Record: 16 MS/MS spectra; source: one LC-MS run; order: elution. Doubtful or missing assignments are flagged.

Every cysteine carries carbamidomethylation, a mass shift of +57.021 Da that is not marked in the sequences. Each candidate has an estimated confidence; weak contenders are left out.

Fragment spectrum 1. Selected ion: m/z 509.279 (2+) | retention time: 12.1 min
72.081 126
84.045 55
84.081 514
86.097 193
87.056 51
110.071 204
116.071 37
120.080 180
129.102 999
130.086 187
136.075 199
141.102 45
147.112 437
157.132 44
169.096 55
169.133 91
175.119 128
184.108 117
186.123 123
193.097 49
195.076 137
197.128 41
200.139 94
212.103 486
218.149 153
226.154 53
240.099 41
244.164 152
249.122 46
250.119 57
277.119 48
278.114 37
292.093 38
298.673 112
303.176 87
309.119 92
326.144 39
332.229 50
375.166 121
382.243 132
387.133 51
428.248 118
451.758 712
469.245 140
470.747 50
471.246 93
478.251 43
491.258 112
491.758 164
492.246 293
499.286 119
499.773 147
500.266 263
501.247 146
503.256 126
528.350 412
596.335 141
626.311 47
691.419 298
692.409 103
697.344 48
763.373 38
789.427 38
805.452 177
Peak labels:
147.11 → y1 +K
332.23 → y3 +GK
528.35 → y5 +PV
691.42 → y6 +Y
805.45 → y7 +N
451.76 → y8++ +P
212.10 → b2 +NP
326.14 → b3 +N
129.10 → y1-H2O
130.09 → y1-NH3
195.08 → b2-NH3
309.12 → b3-NH3
87.06 → a1
184.11 → a2
499.77 → p-H2O++
500.27 → p-NH3++
169.13 → internal PV-CO
186.12 → internal GK
197.13 → internal PV
250.12 → internal NY-CO
278.11 → internal NY
375.17 → internal PNY
382.24 → internal PVGK
72.08 → imm(V)
84.08 → imm(K-NH3)
136.08 → imm(Y)
Best candidate: NPNYPVGKK via the M+1 peak
Confidence: 0.99
Close rivals: none close
PTMs: none
Matched intensity: 62%
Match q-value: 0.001
Observed mass: 1016.543 Da (M+1 peak)

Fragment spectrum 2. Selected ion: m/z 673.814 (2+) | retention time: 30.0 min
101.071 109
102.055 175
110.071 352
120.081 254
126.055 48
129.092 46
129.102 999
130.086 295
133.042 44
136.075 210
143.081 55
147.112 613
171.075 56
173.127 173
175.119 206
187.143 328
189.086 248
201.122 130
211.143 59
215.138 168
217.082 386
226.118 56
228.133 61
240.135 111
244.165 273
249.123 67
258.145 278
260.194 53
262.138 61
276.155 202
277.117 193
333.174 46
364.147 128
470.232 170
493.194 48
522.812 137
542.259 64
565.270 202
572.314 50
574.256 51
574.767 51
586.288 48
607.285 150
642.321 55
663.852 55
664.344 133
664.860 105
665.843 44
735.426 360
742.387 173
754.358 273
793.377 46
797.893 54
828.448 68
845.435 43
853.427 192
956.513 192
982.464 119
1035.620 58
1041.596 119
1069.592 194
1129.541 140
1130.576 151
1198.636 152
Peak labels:
147.11 → y1 +K
262.14 → y2 +D
333.17 → y3 +A
470.23 → y4 +H
607.29 → y5 +H
754.36 → y6 +F
853.43 → y7 +V
982.46 → y8 +E
1129.54 → y9 +F
565.27 → y9++
217.08 → b2 +SE
364.15 → b3 +F
493.19 → b4 +E
129.10 → y1-H2O
130.09 → y1-NH3
189.09 → a2
102.06 → imm(E)
110.07 → imm(H)
120.08 → imm(F)
Best candidate: SEFEVFHHADK via the M+1 peak
Confidence: 0.99
Close rivals: none close
PTMs: none
Matched intensity: 48%
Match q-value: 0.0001
Observed mass: 1345.613 Da (M+1 peak)

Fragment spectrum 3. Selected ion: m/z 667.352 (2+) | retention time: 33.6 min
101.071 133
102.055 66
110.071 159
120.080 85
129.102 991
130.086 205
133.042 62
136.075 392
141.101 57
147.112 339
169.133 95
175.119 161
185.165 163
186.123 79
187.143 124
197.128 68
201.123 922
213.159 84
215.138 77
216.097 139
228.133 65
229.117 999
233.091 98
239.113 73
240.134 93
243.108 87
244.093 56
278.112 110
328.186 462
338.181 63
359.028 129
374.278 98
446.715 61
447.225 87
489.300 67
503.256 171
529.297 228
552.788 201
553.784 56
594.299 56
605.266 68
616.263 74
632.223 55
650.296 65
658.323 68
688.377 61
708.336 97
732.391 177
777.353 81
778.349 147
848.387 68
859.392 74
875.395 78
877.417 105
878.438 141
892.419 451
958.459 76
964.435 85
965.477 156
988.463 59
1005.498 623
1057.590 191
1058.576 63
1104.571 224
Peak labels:
147.11 → y1 +K
374.28 → y3 +KV
489.30 → y4 +D
732.39 → y6 +NE
892.42 → y7 +C
446.72 → y7++
1005.50 → y8 +L
503.26 → y8++
1104.57 → y9 +V
552.79 → y9++
229.12 → b2 +DI
328.19 → b3 +V
129.10 → y1-H2O
130.09 → y1-NH3
875.40 → y7-NH3
988.46 → y8-NH3
201.12 → a2
658.32 → p-NH3++
185.17 → internal IV-CO
213.16 → internal IV
216.10 → internal NE-CO
244.09 → internal NE
102.06 → imm(E)
133.04 → imm(C(cam))
Best candidate: DIVLCNEDKVK via the M+1 peak
Confidence: 0.99
Close rivals: none close
PTMs: only the fixed ones
Matched intensity: 62%
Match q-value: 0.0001
Observed mass: 1332.689 Da (M+1 peak)

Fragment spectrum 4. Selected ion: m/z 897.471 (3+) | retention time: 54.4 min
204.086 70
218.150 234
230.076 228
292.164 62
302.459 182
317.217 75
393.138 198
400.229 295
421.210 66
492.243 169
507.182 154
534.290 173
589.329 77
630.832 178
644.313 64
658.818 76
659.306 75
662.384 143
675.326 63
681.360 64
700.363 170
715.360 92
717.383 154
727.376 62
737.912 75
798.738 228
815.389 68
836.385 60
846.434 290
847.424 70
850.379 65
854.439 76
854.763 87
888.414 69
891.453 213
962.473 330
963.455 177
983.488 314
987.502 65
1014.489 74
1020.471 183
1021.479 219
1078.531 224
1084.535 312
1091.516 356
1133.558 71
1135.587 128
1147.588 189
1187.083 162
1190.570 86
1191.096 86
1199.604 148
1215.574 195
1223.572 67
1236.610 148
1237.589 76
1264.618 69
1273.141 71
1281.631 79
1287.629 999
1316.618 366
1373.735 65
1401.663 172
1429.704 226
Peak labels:
218.15 → y2 +AK
317.22 → y3 +V
589.33 → y6 +SGQ
717.38 → y7 +Q
846.43 → y8 +E
983.49 → y9 +H
492.24 → y9++
1084.54 → y10 +T
1215.57 → y11 +M
1316.62 → y12 +T
658.82 → y12++
1429.70 → y13 +L
715.36 → y13++
1014.49 → y18++
1199.60 → y21++ +ELK
292.16 → b2 +KY
421.21 → b3 +E
534.29 → b4 +L
662.38 → b5 +K
1147.59 → b9
737.91 → b12++ +ILT
1187.08 → b20++
1236.61 → b21++ +V
700.36 → y7-NH3
1191.10 → y21-NH3++
891.45 → p-NH3+++
Best candidate: KYELKEDQIILTMTHEQSGQVAK via the M+1 peak
Confidence: 0.99
Close rivals: none close
PTMs: none
Matched intensity: 43%
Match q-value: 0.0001
Observed mass: 2689.391 Da (M+1 peak)

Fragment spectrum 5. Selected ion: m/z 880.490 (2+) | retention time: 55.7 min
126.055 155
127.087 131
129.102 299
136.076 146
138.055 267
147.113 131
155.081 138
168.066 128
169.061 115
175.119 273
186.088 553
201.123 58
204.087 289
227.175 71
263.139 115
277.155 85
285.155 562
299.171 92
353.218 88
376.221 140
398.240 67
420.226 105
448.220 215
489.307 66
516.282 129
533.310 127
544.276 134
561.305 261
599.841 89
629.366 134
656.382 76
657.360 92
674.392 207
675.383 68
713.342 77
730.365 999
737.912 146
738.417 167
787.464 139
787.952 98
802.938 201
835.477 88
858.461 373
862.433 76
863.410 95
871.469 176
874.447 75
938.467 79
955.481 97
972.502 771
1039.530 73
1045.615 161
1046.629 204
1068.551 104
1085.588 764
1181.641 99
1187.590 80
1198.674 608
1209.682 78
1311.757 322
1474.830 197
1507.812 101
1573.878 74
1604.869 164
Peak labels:
175.12 → y1 +R
730.37 → y6
858.46 → y7 +K
972.50 → y8 +N
1085.59 → y9 +L
1198.67 → y10 +L
599.84 → y10++
1474.83 → y12 +YL
737.91 → y12++
1573.88 → y13 +V
186.09 → b2 +GQ
285.16 → b3 +V
448.22 → b4 +Y
561.31 → b5 +L
674.39 → b6 +L
787.46 → b7 +L
1311.76 → b12
656.38 → b12++
713.34 → y6-NH3
955.48 → y8-NH3
1068.55 → y9-NH3
1181.64 → y10-NH3
169.06 → b2-NH3
544.28 → b5-NH3
657.36 → b6-NH3
420.23 → a4
533.31 → a5
871.47 → p-NH3++
227.18 → internal LL
263.14 → internal VY
277.16 → internal YL
376.22 → internal VYL
489.31 → internal VYLL
136.08 → imm(Y)
738.42 → y12++ isotope
Best candidate: GQVYLLLNKPNACIR via the M+1 peak
Confidence: 0.99
Close rivals: none close
PTMs: only the fixed ones
Matched intensity: 70%
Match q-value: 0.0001
Observed mass: 1758.965 Da (M+1 peak)

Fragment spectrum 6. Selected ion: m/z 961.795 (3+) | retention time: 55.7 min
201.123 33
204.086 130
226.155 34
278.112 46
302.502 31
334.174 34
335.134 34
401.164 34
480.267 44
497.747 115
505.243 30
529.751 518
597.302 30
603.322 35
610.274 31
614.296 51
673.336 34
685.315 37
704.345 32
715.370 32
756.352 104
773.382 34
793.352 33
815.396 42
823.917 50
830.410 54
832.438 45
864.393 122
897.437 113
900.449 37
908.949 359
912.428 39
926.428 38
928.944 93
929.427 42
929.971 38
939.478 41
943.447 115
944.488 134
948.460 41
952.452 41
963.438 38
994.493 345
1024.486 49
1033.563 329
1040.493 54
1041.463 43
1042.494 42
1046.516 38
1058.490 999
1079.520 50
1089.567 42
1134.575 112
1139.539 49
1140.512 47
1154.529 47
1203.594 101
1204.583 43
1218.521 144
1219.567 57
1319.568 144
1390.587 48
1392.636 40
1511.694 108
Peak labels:
793.35 → y6
864.39 → y7 +A
1058.49 → y9 +PP
529.75 → y9++
1218.52 → y10 +C
1319.57 → y11 +T
1390.59 → y12 +A
1139.54 → y19++
334.17 → b3 +AVY
505.24 → b5 +NG
832.44 → b15++
912.43 → b16++ +C
897.44 → y8-CH4SO
994.49 → y9-CH4SO
1040.49 → y9-H2O
1041.46 → y9-NH3
497.75 → y9-CH4SO++
1154.53 → y10-CH4SO
943.45 → b9-NH3
773.38 → b14-NH3++
823.92 → b15-NH3++
952.45 → b17-NH3++
278.11 → internal YN
335.13 → internal YNG
Best candidate: AVYNGVDQLKQQFATCPPANEQM(+15.99)QK via the M+2 peak
Confidence: 0.75
Close rivals: AVYN(+0.98)GVDQLKQQFATCPPANEQM(+15.99)QK via the M+1 peak, 0.10
The extra dalton could be deamidation or an isotope peak.
Observed mass: 2882.363 Da (M+2 peak)

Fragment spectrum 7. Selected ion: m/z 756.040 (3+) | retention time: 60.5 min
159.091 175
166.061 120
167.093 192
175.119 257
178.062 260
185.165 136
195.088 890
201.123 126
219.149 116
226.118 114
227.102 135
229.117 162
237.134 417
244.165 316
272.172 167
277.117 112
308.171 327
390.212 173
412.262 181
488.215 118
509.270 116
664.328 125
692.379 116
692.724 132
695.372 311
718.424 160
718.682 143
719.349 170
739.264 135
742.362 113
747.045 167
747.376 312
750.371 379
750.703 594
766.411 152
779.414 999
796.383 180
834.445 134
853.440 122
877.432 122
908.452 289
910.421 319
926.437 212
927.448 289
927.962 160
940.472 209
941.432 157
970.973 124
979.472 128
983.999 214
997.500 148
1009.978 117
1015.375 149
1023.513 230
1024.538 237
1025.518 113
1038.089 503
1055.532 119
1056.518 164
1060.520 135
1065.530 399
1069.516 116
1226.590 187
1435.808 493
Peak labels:
175.12 → y1 +R
779.41 → y6
390.21 → y6++
908.45 → y7 +E
1055.53 → y8 +F
1226.59 → y10 +GN
742.36 → y13++ +SGL
979.47 → y17++
237.13 → b2 +VH
308.17 → b3 +A
926.44 → b9
488.22 → internal NFEP
Best candidate: VHAPEFTSGLGNFEPEIQHR via the M+1 peak
Confidence: 0.90
Close rivals: none close
PTMs: none
Matched intensity: 23%
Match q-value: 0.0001
Observed mass: 2265.098 Da (M+1 peak)

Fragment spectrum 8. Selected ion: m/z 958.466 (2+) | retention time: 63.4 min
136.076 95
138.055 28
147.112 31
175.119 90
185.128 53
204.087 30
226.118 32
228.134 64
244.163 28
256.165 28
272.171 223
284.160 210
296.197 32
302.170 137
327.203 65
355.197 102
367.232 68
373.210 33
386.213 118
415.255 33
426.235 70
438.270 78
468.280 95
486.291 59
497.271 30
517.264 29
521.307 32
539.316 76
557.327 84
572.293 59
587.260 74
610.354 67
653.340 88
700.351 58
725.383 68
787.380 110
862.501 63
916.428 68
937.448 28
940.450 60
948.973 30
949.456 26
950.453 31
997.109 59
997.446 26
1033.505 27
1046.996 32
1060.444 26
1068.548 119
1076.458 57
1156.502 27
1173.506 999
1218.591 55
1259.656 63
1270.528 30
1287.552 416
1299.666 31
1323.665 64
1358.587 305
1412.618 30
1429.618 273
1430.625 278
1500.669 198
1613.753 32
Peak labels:
175.12 → y1 +R
272.17 → y2 +P
386.21 → y3 +N
572.29 → y4 +W
700.35 → y5 +Q
787.38 → y6 +S
916.43 → y7 +E
1076.46 → y8 +C
1173.51 → y9 +P
587.26 → y9++
1287.55 → y10 +N
1358.59 → y11 +A
1429.62 → y12 +A
1500.67 → y13 +A
1613.75 → y14 +L
302.17 → b3 +TSI
415.26 → b4 +L
486.29 → b5 +A
557.33 → b6 +A
1270.53 → y10-NH3
284.16 → b3-H2O
468.28 → b5-H2O
539.32 → b6-H2O
610.35 → b7-H2O
725.38 → b8-NH3
949.46 → p-NH3++
185.13 → internal LA
256.17 → internal LAA
327.20 → internal LAAA
1430.63 → y12 isotope
Best candidate: TSILAAANPCESQWNPR via the M+1 peak
Confidence: 0.99
Close rivals: none close
PTMs: only the fixed ones
Matched intensity: 73%
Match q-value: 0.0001
Observed mass: 1914.917 Da (M+1 peak)

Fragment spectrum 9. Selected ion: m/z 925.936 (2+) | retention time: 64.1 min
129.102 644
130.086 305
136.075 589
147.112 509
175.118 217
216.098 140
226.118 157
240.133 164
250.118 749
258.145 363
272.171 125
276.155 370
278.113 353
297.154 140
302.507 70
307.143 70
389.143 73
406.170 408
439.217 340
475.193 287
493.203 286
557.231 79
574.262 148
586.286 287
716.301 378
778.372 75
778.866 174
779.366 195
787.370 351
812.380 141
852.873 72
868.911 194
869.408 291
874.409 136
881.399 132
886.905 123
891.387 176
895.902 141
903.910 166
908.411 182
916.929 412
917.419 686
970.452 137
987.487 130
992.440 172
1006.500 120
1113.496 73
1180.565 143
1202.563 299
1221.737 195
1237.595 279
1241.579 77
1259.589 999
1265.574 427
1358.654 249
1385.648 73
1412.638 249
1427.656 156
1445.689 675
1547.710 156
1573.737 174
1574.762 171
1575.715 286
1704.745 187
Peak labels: none made
Best candidate: no confident match
Observed mass: 1849.857 Da

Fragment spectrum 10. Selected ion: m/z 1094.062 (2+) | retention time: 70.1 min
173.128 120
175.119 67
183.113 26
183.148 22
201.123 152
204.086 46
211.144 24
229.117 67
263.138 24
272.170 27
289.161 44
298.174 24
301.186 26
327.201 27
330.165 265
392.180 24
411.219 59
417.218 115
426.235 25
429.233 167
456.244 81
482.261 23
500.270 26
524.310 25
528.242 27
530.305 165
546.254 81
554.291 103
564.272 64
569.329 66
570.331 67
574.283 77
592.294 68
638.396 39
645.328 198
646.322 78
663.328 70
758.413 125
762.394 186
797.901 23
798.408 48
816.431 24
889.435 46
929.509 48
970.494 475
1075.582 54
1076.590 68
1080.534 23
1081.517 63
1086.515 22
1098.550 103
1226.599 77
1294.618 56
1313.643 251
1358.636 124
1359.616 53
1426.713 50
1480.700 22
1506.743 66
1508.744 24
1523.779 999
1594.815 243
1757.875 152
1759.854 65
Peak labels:
175.12 → y1 +R
289.16 → y2 +N
417.22 → y3 +Q
530.31 → y4 +I
645.33 → y5 +D
758.41 → y6 +L
970.49 → y8 +PD
1098.55 → y9 +Q
1226.60 → y10 +Q
1313.64 → y11 +S
1426.71 → y12 +I
1523.78 → y13 +P
762.39 → y13++
1594.82 → y14 +A
797.90 → y14++
1757.88 → y15 +Y
201.12 → b2 +TV
330.17 → b3 +E
429.23 → b4 +V
592.29 → b5 +Y
663.33 → b6 +A
1080.53 → y9-H2O
1081.52 → y9-NH3
1506.74 → y13-NH3
183.11 → b2-H2O
411.22 → b4-H2O
574.28 → b5-H2O
173.13 → a2
183.15 → internal PI-CO
211.14 → internal PI
229.12 → internal VE
263.14 → internal VY
298.17 → internal PIS
392.18 → internal EVY
426.24 → internal PISQ
554.29 → internal PISQQ
798.41 → y14++ isotope
Best candidate: TVEVYAPISQQPDLDIQNR via the M+1 peak
Confidence: 0.99
Close rivals: none close
PTMs: none
Matched intensity: 79%
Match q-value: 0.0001
Observed mass: 2186.109 Da (M+1 peak)

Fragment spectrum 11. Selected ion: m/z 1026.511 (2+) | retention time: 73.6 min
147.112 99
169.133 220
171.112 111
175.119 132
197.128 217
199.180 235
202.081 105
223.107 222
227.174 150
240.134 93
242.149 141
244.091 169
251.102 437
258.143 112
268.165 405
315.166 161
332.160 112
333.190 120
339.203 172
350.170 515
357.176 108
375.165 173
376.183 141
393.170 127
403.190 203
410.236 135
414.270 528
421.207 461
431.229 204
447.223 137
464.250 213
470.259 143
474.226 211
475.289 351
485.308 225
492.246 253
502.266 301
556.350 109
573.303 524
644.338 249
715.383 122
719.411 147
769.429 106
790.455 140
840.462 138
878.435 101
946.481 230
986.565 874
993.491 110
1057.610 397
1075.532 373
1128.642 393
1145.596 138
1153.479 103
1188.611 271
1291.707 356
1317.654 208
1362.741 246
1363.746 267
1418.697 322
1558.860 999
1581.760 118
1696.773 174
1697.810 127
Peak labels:
147.11 → y1 +K
475.29 → y4 +SLQ
946.48 → y8
1075.53 → y9 +E
1188.61 → y10 +L
1317.65 → y11 +E
1418.70 → y12 +T
1581.76 → y13 +Y
1696.77 → y14 +D
227.17 → b2 +LL
470.26 → b4 +QD
258.14 → y2-NH3
199.18 → a2
Best candidate: LLQDYTELEDENISLQK via the M+1 peak
Confidence: 0.99
Close rivals: none close
PTMs: none
Matched intensity: 18%
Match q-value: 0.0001
Observed mass: 2051.007 Da (M+1 peak)

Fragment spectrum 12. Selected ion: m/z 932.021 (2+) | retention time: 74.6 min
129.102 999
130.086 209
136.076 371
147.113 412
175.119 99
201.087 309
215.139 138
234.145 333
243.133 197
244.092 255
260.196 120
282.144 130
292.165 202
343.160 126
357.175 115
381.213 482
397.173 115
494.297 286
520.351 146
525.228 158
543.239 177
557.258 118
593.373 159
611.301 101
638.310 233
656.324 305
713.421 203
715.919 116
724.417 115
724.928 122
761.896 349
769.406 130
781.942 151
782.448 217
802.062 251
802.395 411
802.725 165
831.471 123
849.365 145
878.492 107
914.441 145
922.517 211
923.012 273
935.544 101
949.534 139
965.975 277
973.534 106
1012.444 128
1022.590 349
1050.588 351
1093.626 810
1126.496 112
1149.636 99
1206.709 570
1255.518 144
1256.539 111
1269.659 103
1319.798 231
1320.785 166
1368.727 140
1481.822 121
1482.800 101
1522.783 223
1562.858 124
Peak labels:
147.11 → y1 +K
234.15 → y2 +S
381.21 → y3 +F
494.30 → y4 +I
593.37 → y5 +V
935.54 → y8 +DKV
1022.59 → y9 +S
1093.63 → y10 +A
1206.71 → y11 +I
1319.80 → y12 +L
1562.86 → y14 +DQ
781.94 → y14++
831.47 → y15++ +V
201.09 → b2 +EA
543.24 → b5 +VDQ
656.32 → b6 +L
769.41 → b7 +I
1269.66 → b12
1368.73 → b13 +V
1481.82 → b14 +I
129.10 → y1-H2O
130.09 → y1-NH3
715.92 → y13-NH3++
282.14 → b3-H2O
397.17 → b4-H2O
525.23 → b5-H2O
638.31 → b6-H2O
922.52 → p-H2O++
923.01 → p-NH3++
244.09 → internal DQ
343.16 → internal VDQ
357.18 → internal DQL
782.45 → y14++ isotope
Best candidate: EAVDQLIASDKVVIFSK via the M+1 peak
Confidence: 0.99
Close rivals: none close
PTMs: none
Matched intensity: 61%
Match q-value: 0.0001
Observed mass: 1862.027 Da (M+1 peak)

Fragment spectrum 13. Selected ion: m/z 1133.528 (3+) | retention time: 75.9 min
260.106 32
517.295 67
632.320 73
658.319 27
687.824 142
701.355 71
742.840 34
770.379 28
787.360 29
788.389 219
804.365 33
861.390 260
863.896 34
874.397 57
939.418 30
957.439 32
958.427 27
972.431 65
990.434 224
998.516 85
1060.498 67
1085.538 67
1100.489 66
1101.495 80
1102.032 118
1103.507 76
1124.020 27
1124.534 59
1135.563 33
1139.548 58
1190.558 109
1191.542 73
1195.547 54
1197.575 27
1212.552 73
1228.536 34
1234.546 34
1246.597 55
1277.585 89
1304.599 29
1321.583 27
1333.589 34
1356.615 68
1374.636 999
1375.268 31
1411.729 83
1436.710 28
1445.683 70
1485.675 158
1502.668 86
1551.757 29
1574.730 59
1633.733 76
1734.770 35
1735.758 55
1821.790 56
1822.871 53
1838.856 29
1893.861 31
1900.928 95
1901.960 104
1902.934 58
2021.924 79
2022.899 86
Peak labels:
517.30 → y4
632.32 → y5 +D
804.37 → y7 +GD
861.39 → y8 +G
990.43 → y9 +E
1103.51 → y10 +I
1190.56 → y11 +S
1277.59 → y12 +S
1374.64 → y13 +P
687.82 → y13++
1502.67 → y14 +Q
1633.73 → y15 +M
1734.77 → y16 +T
1821.79 → y17 +S
1304.60 → y24++
701.36 → b6
788.39 → b7 +S
998.52 → b9 +PL
1085.54 → b10 +S
1445.68 → b13 +CTV
1574.73 → b14 +E
1893.86 → b17 +STM
2021.92 → b18 +Q
787.36 → y7-NH3
972.43 → y9-H2O
1356.62 → y13-H2O
1485.68 → y14-NH3
742.84 → y14-H2O++
770.38 → b7-H2O
1228.54 → b11-NH3
260.11 → internal MQ
658.32 → internal PLSCTV
1735.76 → y16 isotope
Best candidate: LTGKDWSPLSCTVESTMQPSSIEGGDDLEQK via the M+3 peak
Confidence: 0.99
Close rivals: none close
PTMs: only the fixed ones
Matched intensity: 68%
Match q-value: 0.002
Observed mass: 3397.562 Da (M+3 peak)

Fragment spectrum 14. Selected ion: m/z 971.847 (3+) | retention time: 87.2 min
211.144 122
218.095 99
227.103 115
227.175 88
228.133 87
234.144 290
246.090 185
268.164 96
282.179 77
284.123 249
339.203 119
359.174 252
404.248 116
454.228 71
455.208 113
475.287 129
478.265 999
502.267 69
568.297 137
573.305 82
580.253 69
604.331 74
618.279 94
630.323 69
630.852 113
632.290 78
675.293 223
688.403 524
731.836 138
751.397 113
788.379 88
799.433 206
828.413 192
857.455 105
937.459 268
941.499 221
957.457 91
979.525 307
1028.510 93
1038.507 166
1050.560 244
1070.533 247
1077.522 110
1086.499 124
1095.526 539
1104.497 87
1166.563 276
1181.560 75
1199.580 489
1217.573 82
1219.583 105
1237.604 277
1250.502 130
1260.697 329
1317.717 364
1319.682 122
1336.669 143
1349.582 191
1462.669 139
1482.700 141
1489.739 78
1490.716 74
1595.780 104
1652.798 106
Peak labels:
234.14 → y2 +SK
478.27 → y4 +PF
688.40 → y6 +PI
979.53 → y8 +YQ
1050.56 → y9 +A
1260.70 → y11 +PL
630.85 → y11++
1317.72 → y12 +G
857.46 → y16++
211.14 → b2 +LP
568.30 → b5 +IED
828.41 → b7 +PY
941.50 → b8 +L
1070.53 → b9 +E
1199.58 → b10 +E
1482.70 → b13 +PEG
1595.78 → b14 +L
1652.80 → b15 +G
799.43 → y7-NH3
1181.56 → b10-H2O
227.10 → internal EP
228.13 → internal GLG
268.16 → internal LGP
282.18 → internal PLA
284.12 → internal PEG
339.20 → internal QPI
454.23 → internal PEGLG
502.27 → internal YQPI
573.31 → internal PLAYQ
632.29 → internal PYLEE
Best candidate: LPIEDPYLEEPEGLGPLAYQPIPFSK via the M+1 peak
Confidence: 0.90
Close rivals: none close
PTMs: none
Matched intensity: 56%
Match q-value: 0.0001
Observed mass: 2912.519 Da (M+1 peak)

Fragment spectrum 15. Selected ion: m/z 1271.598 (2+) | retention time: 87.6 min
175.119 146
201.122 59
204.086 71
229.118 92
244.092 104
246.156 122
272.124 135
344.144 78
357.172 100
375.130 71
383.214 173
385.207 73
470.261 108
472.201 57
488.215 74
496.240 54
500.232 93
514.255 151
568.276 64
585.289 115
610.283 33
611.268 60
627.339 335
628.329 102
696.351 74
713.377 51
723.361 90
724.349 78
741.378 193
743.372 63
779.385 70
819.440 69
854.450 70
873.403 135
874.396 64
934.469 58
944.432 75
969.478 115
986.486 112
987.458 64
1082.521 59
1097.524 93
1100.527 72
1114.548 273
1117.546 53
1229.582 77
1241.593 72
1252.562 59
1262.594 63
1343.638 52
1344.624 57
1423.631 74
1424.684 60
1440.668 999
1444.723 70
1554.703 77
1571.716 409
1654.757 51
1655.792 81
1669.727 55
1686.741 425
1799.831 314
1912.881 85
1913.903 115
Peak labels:
175.12 → y1 +R
246.16 → y2 +A
383.21 → y3 +H
514.26 → y4 +M
627.34 → y5 +L
873.40 → y7 +MD
986.49 → y8 +L
1114.55 → y9 +Q
1229.58 → y10 +D
1343.64 → y11 +N
1440.67 → y12 +P
1571.72 → y13 +M
1686.74 → y14 +D
1799.83 → y15 +L
1912.88 → y16 +L
272.12 → b3 +GVD
385.21 → b4 +L
500.23 → b5 +D
741.38 → b7 +QL
854.45 → b8 +L
969.48 → b9 +D
1100.53 → b10 +M
1554.70 → b14
1097.52 → y9-NH3
1423.63 → y12-NH3
1669.73 → y14-NH3
610.28 → b6-H2O
611.27 → b6-NH3
723.36 → b7-H2O
724.35 → b7-NH3
1082.52 → b10-H2O
713.38 → a7
201.12 → internal DL-CO
229.12 → internal DL
244.09 → internal DQ
344.14 → internal DLD
470.26 → internal LDQL
472.20 → internal DLDQ
488.22 → internal DQLM
568.28 → internal PNDQL
Best candidate: GVDLDQLLDMPNDQLMDLMHAR via the M+2 peak
Confidence: 0.99
Close rivals: none close
PTMs: none
Matched intensity: 77%
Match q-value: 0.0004
Observed mass: 2541.181 Da (M+2 peak)

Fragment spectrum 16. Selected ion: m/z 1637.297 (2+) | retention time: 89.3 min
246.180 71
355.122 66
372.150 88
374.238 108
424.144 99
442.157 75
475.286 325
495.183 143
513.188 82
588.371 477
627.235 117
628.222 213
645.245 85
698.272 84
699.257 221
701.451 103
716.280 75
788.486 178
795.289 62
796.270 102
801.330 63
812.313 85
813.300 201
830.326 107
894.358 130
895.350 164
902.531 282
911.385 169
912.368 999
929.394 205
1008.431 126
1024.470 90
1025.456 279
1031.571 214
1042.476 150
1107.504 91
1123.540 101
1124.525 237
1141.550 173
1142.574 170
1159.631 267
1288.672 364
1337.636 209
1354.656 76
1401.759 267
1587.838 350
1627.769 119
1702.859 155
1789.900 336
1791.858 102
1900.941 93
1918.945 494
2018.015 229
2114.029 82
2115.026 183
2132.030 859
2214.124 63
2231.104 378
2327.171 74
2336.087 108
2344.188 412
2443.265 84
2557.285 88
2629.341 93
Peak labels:
246.18 → y2 +VK
374.24 → y3 +Q
475.29 → y4 +T
588.37 → y5 +L
701.45 → y6 +I
788.49 → y7 +S
902.53 → y8 +N
1031.57 → y9 +E
1159.63 → y10 +Q
1288.67 → y11 +E
1401.76 → y12 +L
1587.84 → y13 +W
1702.86 → y14 +D
1789.90 → y15 +S
1918.95 → y16 +E
2018.02 → y17 +V
2132.03 → y18 +N
2231.10 → y19 +V
2344.19 → y20 +L
2443.27 → y21 +V
2557.29 → y22 +N
372.15 → b3 +QNE
645.25 → b6 +SAD
716.28 → b7 +A
830.33 → b8 +N
929.39 → b9 +V
1042.48 → b10 +L
1141.55 → b11 +V
1354.66 → b13 +NV
1900.94 → y16-H2O
2114.03 → y18-H2O
2115.03 → y18-NH3
2327.17 → y20-NH3
355.12 → b3-NH3
442.16 → b4-NH3
513.19 → b5-NH3
627.24 → b6-H2O
628.22 → b6-NH3
698.27 → b7-H2O
699.26 → b7-NH3
812.31 → b8-H2O
813.30 → b8-NH3
911.39 → b9-H2O
912.37 → b9-NH3
1024.47 → b10-H2O
1025.46 → b10-NH3
1123.54 → b11-H2O
1124.53 → b11-NH3
1337.64 → b13-NH3
Best candidate: QNESADANVLVNVESDWLEQENSILTQVK via the M+1 peak
Confidence: 0.99
Close rivals: none close
PTMs: none
Matched intensity: 87%
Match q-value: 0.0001
Observed mass: 3272.579 Da (M+1 peak)

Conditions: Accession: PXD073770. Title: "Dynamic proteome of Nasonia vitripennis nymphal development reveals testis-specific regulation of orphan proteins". This one is from Nasonia vitripennis. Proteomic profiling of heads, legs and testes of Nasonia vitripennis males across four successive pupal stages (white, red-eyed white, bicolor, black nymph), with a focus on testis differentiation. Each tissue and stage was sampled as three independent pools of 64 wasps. Proteolysis was carried out with trypsin. Acquired on Q Exactive HF.